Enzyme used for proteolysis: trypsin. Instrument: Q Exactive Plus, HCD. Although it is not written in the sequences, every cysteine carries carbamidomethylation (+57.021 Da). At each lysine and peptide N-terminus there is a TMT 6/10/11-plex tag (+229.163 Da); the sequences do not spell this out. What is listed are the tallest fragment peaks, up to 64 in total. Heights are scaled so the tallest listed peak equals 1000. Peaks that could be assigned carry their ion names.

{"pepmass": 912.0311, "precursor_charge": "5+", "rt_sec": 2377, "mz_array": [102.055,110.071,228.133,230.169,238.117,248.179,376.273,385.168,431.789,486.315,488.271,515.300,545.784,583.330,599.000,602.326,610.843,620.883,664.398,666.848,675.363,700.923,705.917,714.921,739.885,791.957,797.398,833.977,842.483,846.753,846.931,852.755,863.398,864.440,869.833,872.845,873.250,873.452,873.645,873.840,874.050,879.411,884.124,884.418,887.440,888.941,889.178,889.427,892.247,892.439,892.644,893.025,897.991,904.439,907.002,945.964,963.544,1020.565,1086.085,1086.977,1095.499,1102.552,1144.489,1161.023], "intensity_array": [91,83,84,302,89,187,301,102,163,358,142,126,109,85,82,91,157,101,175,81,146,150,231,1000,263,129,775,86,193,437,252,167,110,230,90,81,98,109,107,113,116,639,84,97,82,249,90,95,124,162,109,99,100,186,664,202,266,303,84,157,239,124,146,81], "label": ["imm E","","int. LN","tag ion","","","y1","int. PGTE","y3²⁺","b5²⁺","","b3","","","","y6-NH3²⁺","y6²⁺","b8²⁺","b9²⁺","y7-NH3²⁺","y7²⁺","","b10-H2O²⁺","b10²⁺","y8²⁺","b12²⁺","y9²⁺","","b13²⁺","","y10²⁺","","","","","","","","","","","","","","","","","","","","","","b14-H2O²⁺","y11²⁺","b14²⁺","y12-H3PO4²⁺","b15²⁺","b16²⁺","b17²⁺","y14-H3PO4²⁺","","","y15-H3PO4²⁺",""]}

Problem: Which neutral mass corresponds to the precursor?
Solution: Result 4555.119 Da; calc: (m/z − 1.00728) × 5.

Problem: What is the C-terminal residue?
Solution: Lysine, symbol K.

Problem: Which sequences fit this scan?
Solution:
1. GIDVKPATSTPGTELNMDS(ph)DT(ph)DVDEENEDKEK: confident

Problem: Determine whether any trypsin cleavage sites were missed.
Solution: The count is 1, after K30.